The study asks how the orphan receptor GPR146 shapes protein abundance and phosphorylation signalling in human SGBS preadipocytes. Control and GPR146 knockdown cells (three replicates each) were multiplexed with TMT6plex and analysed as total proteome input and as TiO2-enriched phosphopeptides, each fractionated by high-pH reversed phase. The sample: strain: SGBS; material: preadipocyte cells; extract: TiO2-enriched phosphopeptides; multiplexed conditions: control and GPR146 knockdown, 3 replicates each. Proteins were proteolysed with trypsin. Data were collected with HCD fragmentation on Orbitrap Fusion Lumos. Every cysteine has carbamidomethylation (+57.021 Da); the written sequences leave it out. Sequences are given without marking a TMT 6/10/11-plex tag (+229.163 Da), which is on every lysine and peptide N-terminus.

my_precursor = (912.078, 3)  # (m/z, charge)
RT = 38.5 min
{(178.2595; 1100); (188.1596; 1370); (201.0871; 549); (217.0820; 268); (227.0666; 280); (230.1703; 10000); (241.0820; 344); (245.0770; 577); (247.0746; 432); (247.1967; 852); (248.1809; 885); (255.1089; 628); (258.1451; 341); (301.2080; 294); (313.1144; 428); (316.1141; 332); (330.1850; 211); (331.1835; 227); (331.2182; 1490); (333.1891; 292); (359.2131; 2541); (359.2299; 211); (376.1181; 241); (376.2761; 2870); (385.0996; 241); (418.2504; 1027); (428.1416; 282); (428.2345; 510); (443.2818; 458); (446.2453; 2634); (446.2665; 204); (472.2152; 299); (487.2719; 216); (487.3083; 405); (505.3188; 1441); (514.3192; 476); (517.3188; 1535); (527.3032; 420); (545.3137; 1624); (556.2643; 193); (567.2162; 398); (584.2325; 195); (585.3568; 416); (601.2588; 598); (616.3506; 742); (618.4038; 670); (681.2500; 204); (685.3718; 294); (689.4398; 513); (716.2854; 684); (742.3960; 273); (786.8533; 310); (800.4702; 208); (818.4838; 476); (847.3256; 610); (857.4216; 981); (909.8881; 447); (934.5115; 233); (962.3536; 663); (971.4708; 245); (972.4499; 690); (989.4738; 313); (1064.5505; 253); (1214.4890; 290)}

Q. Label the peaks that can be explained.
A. 201.0871 [internal AE]; 217.0820 [internal ED-CO]; 227.0666 [internal ED-H2O]; 230.1703 [intact tag]; 245.0770 [internal ED]; 247.0746 [internal DM]; 258.1451 [internal SVA]; 316.1141 [internal DEA]; 331.2182 [a1]; 359.2131 [b1]; 376.1181 [internal EDM]; 376.2761 [y1]; 418.2504 [a2]; 428.2345 [b2-H2O]; 446.2453 [b2]; 472.2152 [internal DRAE]; 487.3083 [y2-H2O]; 505.3188 [y2]; 517.3188 [a3]; 527.3032 [b3-H2O]; 545.3137 [b3]; 616.3506 [b4]; 618.4038 [y3]; 685.3718 [b5-H3PO4]; 689.4398 [y4]; 742.3960 [b6-H3PO4]; 786.8533 [b13-H3PO4 2+]; 800.4702 [y5-H2O]; 818.4838 [y5]; 857.4216 [b7-H3PO4]; 909.8881 [b15-H3PO4 2+]; 972.4499 [b8-H3PO4]; 1064.5505 [y7]

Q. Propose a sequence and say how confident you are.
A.
- ESVAS(+79.97)GDDRAEEDMDEAIEK | 99%

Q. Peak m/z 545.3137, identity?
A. The signal at m/z 545.3137 is annotated b3: the first 3 residues (ESV), charge 1+.

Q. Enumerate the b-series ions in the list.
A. b1, b2, b3 and b4.

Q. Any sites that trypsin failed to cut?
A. 1 (after R9).